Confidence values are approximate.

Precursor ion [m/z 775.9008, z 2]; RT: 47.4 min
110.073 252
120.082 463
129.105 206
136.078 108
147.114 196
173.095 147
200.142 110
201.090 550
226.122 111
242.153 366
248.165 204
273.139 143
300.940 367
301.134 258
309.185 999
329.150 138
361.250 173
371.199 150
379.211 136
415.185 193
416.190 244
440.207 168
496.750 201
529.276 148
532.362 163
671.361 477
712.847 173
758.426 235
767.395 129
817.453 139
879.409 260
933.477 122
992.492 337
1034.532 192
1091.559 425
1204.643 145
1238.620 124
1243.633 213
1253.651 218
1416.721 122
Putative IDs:
1. HLQDGQAELVLQEA (prob. 70%)
Fragment ions: 201.090 y2-H2O | 1091.559 b10 | 992.492 b9 | 879.409 b8 | 110.073 Imm-H | 496.750 b9++ | 440.207 b8++ | 371.199 int(LQE) | 1204.643 b11 | 329.150 y3-H2O | 379.211 b3 | 767.395 prec-NH3++

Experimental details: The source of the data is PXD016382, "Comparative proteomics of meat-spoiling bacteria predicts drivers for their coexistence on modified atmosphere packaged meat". Recorded for this sample: material: bacterial cells; medium: meat simulation medium; time: exponential growth phase. Protein digestion was performed with trypsin. Which instrument and fragmentation? Q Exactive HF-X and HCD.